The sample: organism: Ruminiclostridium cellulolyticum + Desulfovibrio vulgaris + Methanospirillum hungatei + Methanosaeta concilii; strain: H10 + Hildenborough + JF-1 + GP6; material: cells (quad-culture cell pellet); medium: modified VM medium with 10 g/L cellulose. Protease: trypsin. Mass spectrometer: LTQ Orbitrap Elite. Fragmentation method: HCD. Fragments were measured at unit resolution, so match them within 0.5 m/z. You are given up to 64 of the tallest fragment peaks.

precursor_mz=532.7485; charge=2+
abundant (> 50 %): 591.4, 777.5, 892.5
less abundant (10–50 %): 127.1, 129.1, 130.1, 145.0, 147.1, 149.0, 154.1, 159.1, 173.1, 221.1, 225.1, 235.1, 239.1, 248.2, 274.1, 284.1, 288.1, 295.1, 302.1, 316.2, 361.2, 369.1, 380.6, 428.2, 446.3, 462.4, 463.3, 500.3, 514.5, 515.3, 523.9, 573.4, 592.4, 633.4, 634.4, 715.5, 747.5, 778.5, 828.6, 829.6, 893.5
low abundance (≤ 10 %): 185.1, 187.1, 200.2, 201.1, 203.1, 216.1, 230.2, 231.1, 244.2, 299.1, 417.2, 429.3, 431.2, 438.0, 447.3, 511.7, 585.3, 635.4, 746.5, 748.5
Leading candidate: GDDWETLTK
Posterior probability: 0.99
Not ruled out: none
Modified residues: none; Calculated monoisotopic mass: 1063.4822 Da; Error: +0.2 ppm; Explained intensity: 49%; Backbone bonds with an ion: 7 of 8; Protein match: Peptidase S74 domain-containing protein (Ccel_1519, B8I245); Residues: 744-752; Cleavage: one end was not made by the enzyme; Residues whose order the peaks leave open: G1-D2
Identified fragments: 145.0 (a2); 147.1 (y1); 159.1 (W immonium); 173.1 (b2); 230.2 (y2-H2O); 248.2 (y2); 288.1 (b3); 361.2 (y3); 462.4 (y4); 463.3 (y4 13C); 523.9 (precursor-H2O^2+); 591.4 (y5); 592.4 (y5 13C); 777.5 (y6); 778.5 (y6 13C); 892.5 (y7); 893.5 (y7 13C)